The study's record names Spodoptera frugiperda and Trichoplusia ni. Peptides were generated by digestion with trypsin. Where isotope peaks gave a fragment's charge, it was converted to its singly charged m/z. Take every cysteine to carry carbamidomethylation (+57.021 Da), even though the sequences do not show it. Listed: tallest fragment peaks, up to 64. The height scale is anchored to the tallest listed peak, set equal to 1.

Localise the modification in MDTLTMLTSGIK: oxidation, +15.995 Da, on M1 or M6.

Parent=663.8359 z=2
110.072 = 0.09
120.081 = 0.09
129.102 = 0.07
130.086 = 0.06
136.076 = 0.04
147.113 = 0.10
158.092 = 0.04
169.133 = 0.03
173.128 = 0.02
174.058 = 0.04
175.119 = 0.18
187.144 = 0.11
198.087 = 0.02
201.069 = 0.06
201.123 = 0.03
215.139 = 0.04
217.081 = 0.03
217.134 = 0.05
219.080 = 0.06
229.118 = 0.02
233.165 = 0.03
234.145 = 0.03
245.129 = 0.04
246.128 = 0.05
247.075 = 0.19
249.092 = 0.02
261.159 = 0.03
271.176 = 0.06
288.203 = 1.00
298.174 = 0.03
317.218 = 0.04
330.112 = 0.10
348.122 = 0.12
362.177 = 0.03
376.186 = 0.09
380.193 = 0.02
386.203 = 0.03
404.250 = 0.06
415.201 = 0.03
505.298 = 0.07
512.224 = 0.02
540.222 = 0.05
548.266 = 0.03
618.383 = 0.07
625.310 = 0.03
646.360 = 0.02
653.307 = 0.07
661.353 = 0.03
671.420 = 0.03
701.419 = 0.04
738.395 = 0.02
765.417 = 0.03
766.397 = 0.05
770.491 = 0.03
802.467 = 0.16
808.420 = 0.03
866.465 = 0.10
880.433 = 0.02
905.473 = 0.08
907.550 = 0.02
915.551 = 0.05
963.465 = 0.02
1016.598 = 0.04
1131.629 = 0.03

Localization to M6 is in line with b2 at 247.075, b3 at 348.122 and y8 at 866.465; localization to M1 is not. The modification is assigned to M6: MDTLTM[Oxidation]LTSGIK.

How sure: 0.99
Assignments: 247.075 = b2 | 802.467 = y8-CH4SO | 348.122 = b3 | 866.465 = y8 | 147.113 = y1 | 330.112 = b3-H2O | 129.102 = y1-H2O | 505.298 = y5 | 618.383 = y6 | 404.250 = y4 | 219.080 = a2 | 130.086 = y1-NH3 | 915.551 = y9-CH4SO | 701.419 = y7-CH4SO | 1016.598 = y10-CH4SO | 317.218 = y3 | 765.417 = y7 | 1131.629 = y11-CH4SO | 362.177 = LTM[Oxidation] internal